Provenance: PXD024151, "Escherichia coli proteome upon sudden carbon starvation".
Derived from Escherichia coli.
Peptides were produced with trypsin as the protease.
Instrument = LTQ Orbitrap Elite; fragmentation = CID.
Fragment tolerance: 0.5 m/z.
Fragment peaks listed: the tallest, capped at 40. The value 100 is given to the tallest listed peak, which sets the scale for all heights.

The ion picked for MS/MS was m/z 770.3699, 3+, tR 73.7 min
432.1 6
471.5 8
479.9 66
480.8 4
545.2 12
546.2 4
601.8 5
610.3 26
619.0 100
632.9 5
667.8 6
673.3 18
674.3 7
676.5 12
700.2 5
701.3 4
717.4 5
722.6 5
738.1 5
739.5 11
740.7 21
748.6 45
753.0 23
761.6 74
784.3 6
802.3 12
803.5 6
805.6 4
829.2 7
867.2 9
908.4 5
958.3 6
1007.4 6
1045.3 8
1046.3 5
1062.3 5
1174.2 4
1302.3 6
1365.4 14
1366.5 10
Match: TGKLPSPQVVGAESEEEDASHAA (confidence 0.90)
Modified residues: none; Molecular formula: C96H153N27O39; Calculated monoisotopic mass: 2308.0819 Da; Share of listed intensity explained: 26%
Fragment assignments:
700.2 y7
829.2 y8
958.3 y9
479.9 y9(2+)
1045.3 y10
1174.2 y11
1302.3 y13
908.4 b9
1007.4 b10
632.9 b13(2+)
676.5 b14(2+)
740.7 b15(2+) or b22(3+)
1046.3 y10 iso1